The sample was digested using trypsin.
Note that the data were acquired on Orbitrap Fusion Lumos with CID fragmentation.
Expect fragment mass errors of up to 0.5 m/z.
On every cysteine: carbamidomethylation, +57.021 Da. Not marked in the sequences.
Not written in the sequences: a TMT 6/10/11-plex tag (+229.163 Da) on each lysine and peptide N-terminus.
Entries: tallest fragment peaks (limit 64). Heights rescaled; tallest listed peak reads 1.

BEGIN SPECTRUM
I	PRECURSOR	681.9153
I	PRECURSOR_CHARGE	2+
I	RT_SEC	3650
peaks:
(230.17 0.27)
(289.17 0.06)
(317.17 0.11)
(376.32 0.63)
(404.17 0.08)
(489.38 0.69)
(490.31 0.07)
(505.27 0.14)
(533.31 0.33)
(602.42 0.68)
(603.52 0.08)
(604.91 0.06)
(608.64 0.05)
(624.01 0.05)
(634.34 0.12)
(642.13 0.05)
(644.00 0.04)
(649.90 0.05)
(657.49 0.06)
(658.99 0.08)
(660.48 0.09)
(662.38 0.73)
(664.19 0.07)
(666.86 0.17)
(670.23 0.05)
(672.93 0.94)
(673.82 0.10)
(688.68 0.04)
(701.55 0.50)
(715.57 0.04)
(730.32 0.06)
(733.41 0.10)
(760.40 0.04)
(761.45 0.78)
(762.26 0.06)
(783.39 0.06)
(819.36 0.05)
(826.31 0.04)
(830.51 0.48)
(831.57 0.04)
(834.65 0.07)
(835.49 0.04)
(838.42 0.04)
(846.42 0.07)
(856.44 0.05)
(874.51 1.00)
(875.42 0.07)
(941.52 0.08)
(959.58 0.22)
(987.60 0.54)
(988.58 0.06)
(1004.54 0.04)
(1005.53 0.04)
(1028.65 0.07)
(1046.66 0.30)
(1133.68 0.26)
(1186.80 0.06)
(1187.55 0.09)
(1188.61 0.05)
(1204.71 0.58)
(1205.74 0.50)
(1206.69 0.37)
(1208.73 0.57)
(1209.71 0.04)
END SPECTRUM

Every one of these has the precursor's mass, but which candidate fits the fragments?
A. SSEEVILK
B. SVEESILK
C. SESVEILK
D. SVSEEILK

Select A (SSEEVILK).

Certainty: 0.99
Peaks accounted for:
y2+: 489.38
y3+: 602.42
y4+: 701.55
y5+: 830.51
y6+: 959.58
y7+: 1046.66
b1+: 317.17
b2+: 404.17
b3+: 533.31
b4+: 662.38
b5+: 761.45
b6+: 874.51
b7+: 987.60
y6-H2O+: 941.52
y7-H2O+: 1028.65
b6-H2O+: 856.44
a1+: 289.17
a3+: 505.27
a4+: 634.34
a5+: 733.41
y1+ or a2+: 376.32
parent-H2O++: 672.93
y2+ isotope: 490.31
y3+ isotope: 603.52
b5+ isotope: 762.26
y5+ isotope: 831.57
b6+ isotope: 875.42
b7+ isotope: 988.58